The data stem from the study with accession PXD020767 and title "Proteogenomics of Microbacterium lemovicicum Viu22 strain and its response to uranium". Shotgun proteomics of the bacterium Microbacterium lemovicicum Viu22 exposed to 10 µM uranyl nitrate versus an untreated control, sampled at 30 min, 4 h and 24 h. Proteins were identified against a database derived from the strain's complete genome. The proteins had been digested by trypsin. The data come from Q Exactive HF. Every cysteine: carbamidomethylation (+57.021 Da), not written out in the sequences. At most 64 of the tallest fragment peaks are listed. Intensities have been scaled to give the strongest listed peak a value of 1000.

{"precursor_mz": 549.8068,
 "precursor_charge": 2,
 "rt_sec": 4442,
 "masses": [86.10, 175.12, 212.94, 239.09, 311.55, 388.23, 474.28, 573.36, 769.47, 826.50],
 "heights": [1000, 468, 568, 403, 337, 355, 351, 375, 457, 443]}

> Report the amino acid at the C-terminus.
That is arginine (R).

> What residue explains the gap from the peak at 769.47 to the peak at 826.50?
It works out to 57.03, which fits glycine (G) (residue mass 57.02).

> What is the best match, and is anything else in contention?
- NGTGPVVWLR - 99%

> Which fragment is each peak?
86.10: imm. L/I | 175.12: y1 | 474.28: y3 | 573.36: y4 | 769.47: y6 | 826.50: y7

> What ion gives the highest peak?
The peak at m/z 86.10 is imm. L/I: the immonium ion of leucine or isoleucine.

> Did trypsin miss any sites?
Zero missed sites.